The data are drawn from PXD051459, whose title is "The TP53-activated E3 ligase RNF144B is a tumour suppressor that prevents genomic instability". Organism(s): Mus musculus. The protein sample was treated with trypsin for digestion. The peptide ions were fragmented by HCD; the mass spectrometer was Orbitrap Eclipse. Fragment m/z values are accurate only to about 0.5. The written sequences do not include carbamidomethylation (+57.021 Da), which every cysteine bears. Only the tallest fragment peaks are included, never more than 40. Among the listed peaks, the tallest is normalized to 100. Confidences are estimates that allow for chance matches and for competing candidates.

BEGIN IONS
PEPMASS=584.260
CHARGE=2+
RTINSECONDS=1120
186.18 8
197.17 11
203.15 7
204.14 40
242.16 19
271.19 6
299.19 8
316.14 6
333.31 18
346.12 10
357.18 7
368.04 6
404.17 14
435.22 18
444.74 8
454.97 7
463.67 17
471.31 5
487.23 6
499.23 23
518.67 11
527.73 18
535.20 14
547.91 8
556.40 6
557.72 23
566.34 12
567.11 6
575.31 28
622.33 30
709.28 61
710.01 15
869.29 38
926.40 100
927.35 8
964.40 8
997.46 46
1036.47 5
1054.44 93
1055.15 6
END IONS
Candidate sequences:
1. LGAGCSSMAEGK (prob. 99%)
Molecular formula: C45H78N14O18S2 | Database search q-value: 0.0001 | Neutral mass: 1166.505 Da
Labelled peaks: 926.40 [y9] | 1054.44 [y11] | 709.28 [y7] | 997.46 [y10] | 204.14 [y2] | 869.29 [y8] | 622.33 [y6] | 575.31 [precursor-H2O 2+] | 499.23 [y10 2+] | 242.16 [b3] | 435.22 [y8 2+] | 527.73 [y11 2+] | 333.31 [y3] | 463.67 [y9 2+] | 404.17 [y4] | 535.20 [y5] | 346.12 [y7-H2O 2+] | 299.19 [b4] | 964.40 [b10] | 186.18 [y2-H2O] | 927.35 [y9 13C] | 316.14 [y3-NH3] | 271.19 [a4] | 1036.47 [y11-H2O]